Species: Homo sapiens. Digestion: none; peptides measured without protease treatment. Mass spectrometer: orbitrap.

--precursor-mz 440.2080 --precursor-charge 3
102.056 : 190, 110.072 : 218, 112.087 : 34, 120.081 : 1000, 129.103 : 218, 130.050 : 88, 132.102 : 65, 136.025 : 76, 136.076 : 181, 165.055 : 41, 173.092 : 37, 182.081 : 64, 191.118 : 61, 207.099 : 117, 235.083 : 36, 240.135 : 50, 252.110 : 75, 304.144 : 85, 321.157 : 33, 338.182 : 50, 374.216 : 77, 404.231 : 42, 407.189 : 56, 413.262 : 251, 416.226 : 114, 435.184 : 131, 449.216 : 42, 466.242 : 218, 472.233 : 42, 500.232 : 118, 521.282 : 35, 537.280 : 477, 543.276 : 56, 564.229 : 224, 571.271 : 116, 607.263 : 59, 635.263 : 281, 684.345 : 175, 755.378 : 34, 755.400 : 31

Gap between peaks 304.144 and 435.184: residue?
Observed difference: 131.040. Matching residue: methionine (M). Residue mass: 131.040.

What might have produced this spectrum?
RM(ox)MEAFAQRY 0.90 / RMM(ox)EAFAQRY 0.05

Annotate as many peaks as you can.
ion	m/z
imm. E	102.056
imm. R-NH3	112.087
imm. F	120.081
imm. Y	136.076
y1	182.081
b2	304.144
y2-NH3	321.157
y2	338.182
a3	407.189
b3	435.184
y3-NH3	449.216
y3	466.242
b4-CH4SO	500.232
y4	537.280
b4	564.229
b5	635.263
y5	684.345
y6	755.378

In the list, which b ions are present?
b2, b3, b4 and b5.

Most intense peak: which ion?
At m/z 120.081 the ion is imm. F, which denotes the immonium ion of phenylalanine.